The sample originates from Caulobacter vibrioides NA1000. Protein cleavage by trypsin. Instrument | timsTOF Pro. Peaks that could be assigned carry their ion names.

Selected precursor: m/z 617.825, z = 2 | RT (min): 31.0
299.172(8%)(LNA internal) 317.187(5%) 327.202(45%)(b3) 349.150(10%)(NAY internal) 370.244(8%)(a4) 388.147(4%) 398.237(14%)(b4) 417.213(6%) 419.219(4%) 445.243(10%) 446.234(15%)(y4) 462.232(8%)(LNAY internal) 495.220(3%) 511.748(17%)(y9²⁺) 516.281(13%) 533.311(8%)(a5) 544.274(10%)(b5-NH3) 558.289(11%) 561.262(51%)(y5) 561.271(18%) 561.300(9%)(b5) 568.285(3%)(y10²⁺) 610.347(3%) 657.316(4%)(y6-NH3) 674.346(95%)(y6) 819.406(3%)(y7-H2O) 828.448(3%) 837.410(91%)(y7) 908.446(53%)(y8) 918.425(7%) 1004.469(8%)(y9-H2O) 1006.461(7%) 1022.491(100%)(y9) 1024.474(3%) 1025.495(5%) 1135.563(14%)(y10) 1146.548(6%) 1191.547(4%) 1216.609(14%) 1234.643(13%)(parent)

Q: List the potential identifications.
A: VLNAYLDEAAR (prob. 0.99)

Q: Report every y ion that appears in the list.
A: y4, y5, y6, y7, y8, y9 and y10.

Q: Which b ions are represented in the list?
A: b3, b4 and b5.

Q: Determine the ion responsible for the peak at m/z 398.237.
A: m/z 398.237: b4, the first 4 residues (VLNA), charge 1+.

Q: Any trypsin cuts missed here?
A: No, none.